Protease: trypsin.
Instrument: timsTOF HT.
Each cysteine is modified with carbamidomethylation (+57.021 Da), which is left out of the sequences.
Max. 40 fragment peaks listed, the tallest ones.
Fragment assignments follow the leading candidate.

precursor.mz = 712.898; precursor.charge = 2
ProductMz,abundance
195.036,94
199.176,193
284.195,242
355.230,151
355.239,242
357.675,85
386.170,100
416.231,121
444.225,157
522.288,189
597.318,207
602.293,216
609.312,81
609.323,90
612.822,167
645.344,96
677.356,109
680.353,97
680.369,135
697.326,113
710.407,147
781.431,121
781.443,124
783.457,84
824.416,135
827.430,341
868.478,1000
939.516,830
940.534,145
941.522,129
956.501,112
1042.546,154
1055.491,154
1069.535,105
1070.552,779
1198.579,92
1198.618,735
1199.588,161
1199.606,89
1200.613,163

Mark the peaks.
597.318 is y5; 710.407 is y6 +L; 781.443 is y7 +A; 868.478 is y8 +S; 939.516 is y9 +A; 1070.552 is y10 +M; 1198.618 is y12 +GA; 284.195 is b3 +LLG; 355.230 is b4 +A

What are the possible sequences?
LLGAMASALYSISK
Match probability: 0.99

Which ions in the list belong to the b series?
b3 and b4.

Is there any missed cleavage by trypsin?
Zero.